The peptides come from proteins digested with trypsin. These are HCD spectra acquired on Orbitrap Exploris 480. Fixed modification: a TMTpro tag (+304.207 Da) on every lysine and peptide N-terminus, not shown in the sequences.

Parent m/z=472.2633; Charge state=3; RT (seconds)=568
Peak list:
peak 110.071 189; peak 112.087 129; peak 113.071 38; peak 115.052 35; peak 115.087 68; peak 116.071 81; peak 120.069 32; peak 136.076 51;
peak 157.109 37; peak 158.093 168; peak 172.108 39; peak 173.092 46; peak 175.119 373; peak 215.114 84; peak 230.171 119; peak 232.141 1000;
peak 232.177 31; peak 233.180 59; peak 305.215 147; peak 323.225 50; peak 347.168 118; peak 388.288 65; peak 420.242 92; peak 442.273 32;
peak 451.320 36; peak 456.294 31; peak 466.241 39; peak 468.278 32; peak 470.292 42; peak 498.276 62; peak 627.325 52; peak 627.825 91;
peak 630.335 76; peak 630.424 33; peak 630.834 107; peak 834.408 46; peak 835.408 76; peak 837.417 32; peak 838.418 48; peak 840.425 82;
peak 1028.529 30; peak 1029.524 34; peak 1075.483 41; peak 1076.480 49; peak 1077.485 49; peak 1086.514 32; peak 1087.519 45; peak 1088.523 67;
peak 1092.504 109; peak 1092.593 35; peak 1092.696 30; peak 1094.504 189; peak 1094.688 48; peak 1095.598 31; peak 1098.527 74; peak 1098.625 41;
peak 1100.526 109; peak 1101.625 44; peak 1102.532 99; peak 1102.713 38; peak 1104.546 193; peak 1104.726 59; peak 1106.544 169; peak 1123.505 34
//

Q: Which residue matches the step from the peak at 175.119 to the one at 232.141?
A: Subtraction gives 57.022, which matches the residue mass of glycine (G) (57.021).

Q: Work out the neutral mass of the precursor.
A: 1413.768 Da; that is (m/z − 1.00728) times 3.

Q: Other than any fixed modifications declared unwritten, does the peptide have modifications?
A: No, none to report.

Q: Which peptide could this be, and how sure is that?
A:
1) DSKEDGR	firm

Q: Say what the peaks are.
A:
112.087  imm. R-NH3
157.109  y1-H2O
158.093  y1-NH3
175.119  y1
215.114  y2-NH3
232.141  y2
305.215  intact tag
347.168  y3
420.242  b1
470.292  b3(2+)
498.276  y6(2+)

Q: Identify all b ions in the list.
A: b1 and b3.

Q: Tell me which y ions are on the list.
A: y1, y2, y3 and y6.